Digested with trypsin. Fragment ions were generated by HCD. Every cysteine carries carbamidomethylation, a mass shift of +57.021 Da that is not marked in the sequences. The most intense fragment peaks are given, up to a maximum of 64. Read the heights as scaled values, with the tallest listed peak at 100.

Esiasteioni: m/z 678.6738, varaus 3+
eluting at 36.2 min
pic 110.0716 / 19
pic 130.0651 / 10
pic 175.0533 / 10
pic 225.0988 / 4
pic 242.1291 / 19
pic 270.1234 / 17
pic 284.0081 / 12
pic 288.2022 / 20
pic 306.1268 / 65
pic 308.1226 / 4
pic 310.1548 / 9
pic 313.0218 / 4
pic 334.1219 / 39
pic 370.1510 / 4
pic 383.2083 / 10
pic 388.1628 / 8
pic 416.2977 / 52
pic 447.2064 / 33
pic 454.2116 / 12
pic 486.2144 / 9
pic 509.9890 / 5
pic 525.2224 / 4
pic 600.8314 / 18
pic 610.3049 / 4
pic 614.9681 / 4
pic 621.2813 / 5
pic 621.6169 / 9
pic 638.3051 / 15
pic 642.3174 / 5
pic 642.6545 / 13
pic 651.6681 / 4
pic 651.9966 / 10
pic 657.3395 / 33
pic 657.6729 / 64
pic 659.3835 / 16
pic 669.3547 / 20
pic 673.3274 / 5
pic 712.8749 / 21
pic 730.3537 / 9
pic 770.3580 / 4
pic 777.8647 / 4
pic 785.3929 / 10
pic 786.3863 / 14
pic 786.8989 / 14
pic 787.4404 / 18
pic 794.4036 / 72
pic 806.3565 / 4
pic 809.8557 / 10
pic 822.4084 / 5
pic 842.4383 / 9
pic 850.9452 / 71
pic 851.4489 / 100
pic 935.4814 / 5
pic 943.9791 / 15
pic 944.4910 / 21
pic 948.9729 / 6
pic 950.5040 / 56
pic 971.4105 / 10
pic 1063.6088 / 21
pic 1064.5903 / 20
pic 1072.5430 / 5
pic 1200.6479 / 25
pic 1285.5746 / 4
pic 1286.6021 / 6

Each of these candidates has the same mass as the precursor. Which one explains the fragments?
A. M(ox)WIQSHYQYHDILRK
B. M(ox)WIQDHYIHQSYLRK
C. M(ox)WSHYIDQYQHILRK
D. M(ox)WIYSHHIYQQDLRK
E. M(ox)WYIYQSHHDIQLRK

Answer: D

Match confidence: 99%
Assigned peaks: 110.0716 = imm(H); 225.0988 = internal SH; 270.1234 = b2-CH4SO+; 306.1268 = a2+; 334.1219 = b2+; 370.1510 = internal YSH-H2O; 383.2083 = b3-CH4SO+; 388.1628 = internal YSH; 416.2977 = y3+; 447.2064 = b3+; 486.2144 = b7++; 525.2224 = internal YSHH; 600.8314 = y9++; 657.3395 = p-CH4SO+++; 657.6729 = p-CH4SO+++ isotope; 659.3835 = y5+; 669.3547 = y10++; 712.8749 = y11++; 770.3580 = b6-CH4SO+; 785.3929 = y12-H2O++; 787.4404 = y6+; 794.4036 = y12++; 809.8557 = b12++; 842.4383 = y13-NH3++; 850.9452 = y13++; 851.4489 = y13++ isotope; 935.4814 = y14-NH3++; 943.9791 = y14++; 950.5040 = y7+; 971.4105 = b7+; 1200.6479 = y9+